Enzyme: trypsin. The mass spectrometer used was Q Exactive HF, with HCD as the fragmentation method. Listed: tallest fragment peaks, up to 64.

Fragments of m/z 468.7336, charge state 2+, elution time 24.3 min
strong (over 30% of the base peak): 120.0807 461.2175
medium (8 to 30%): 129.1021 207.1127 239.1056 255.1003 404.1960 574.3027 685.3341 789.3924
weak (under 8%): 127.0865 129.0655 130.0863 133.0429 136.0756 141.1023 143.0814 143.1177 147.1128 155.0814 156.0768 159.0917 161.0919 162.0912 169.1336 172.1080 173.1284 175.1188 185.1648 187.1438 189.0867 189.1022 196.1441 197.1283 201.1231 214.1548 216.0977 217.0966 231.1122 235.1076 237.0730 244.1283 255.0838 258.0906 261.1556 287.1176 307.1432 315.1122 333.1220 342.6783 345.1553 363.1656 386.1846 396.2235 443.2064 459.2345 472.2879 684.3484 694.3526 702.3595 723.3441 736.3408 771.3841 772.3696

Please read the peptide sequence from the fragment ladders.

The precursor at m/z 468.7336 with charge 2+ has a neutral mass of 935.453 Da.

Starting from water plus a proton (19.018), the y series reads from the C-terminus:
y1 147.1128: +128.0950 = K
y2 307.1432: +160.0304 = C(+57.02)
y3 404.1960: +97.0528 = P
y4 461.2175: +57.0215 = G
y5 574.3027: +113.0852 = L/I
y6 702.3595: +128.0568 = Q
y7 789.3924: +87.0329 = S
How far from the last y ion to MH+? 147.07 = F

b ladder (N-terminus first), start = proton (1.007):
b2 235.1076: +234.1003 = a gap that may be A + Y, or F + S, or H + P (this step gives no order)
b3 363.1656: +128.0580 = Q

So the match is FSQIGPC[+57.0215]K, and its mass works out to 935.453 Da. Telling L from I takes more than these masses.

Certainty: high
Fragment annotation:
| m/z | ion |
|---|---|
| 120.0807 | F immonium |
| 127.0865 | int GP-CO |
| 129.1021 | y1-H2O |
| 130.0863 | y1-NH3 |
| 133.0429 | C(cam) immonium |
| 147.1128 | y1 |
| 155.0814 | int GP |
| 207.1127 | a2 |
| 216.0977 | int SQ |
| 217.0966 | b2-H2O |
| 231.1122 | y4++ |
| 235.1076 | b2 |
| 258.0906 | int PC[+57.0215] |
| 307.1432 | y2 |
| 315.1122 | int GPC[+57.0215] |
| 345.1553 | b3-H2O |
| 363.1656 | b3 |
| 386.1846 | y3-H2O |
| 396.2235 | int QIGP |
| 404.1960 | y3 |
| 443.2064 | y4-H2O |
| 461.2175 | y4 |
| 574.3027 | y5 |
| 685.3341 | y6-NH3 |
| 702.3595 | y6 |
| 771.3841 | y7-H2O |
| 772.3696 | y7-NH3 |
| 789.3924 | y7 |